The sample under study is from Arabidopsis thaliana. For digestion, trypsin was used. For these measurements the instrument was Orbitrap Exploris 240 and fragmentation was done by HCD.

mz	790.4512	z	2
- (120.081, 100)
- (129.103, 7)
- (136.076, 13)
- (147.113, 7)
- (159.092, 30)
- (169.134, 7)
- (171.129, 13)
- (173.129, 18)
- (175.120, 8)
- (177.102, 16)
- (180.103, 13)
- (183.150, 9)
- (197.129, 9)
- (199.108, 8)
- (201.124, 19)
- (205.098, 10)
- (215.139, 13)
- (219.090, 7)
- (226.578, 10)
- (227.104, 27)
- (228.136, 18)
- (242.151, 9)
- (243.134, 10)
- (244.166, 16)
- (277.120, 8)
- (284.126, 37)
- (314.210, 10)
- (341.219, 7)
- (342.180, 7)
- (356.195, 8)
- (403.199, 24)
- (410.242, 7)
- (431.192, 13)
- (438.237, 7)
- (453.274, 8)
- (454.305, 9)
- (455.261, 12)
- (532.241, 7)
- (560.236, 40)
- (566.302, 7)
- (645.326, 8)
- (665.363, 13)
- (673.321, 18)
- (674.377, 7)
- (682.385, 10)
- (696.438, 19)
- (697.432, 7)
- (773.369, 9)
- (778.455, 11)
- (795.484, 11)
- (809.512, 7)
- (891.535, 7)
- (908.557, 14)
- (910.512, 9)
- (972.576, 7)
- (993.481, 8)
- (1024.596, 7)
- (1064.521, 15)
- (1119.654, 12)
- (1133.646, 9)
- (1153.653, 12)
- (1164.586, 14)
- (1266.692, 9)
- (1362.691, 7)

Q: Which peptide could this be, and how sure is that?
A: {"SLLM[Oxidation]FYLPLLEPK": "very high"}

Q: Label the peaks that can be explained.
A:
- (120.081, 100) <F immonium>
- (129.103, 7) <y1-H2O>
- (136.076, 13) <Y immonium>
- (147.113, 7) <y1>
- (159.092, 30) <?>
- (169.134, 7) <?>
- (171.129, 13) <?>
- (173.129, 18) <a2>
- (175.120, 8) <?>
- (177.102, 16) <?>
- (180.103, 13) <?>
- (183.150, 9) <?>
- (197.129, 9) <?>
- (199.108, 8) <?>
- (201.124, 19) <b2>
- (205.098, 10) <?>
- (215.139, 13) <?>
- (219.090, 7) <?>
- (226.578, 10) <?>
- (227.104, 27) <?>
- (228.136, 18) <?>
- (242.151, 9) <?>
- (243.134, 10) <?>
- (244.166, 16) <y2>
- (277.120, 8) <?>
- (284.126, 37) <?>
- (314.210, 10) <b3>
- (341.219, 7) <?>
- (342.180, 7) <?>
- (356.195, 8) <?>
- (403.199, 24) <?>
- (410.242, 7) <?>
- (431.192, 13) <?>
- (438.237, 7) <?>
- (453.274, 8) <PLLE internal>
- (454.305, 9) <?>
- (455.261, 12) <?>
- (532.241, 7) <?>
- (560.236, 40) <?>
- (566.302, 7) <?>
- (645.326, 8) <?>
- (665.363, 13) <?>
- (673.321, 18) <?>
- (674.377, 7) <?>
- (682.385, 10) <?>
- (696.438, 19) <y6>
- (697.432, 7) <?>
- (773.369, 9) <?>
- (778.455, 11) <?>
- (795.484, 11) <?>
- (809.512, 7) <y7>
- (891.535, 7) <?>
- (908.557, 14) <?>
- (910.512, 9) <?>
- (972.576, 7) <y8>
- (993.481, 8) <?>
- (1024.596, 7) <?>
- (1064.521, 15) <?>
- (1119.654, 12) <y9>
- (1133.646, 9) <?>
- (1153.653, 12) <?>
- (1164.586, 14) <?>
- (1266.692, 9) <y10>
- (1362.691, 7) <?>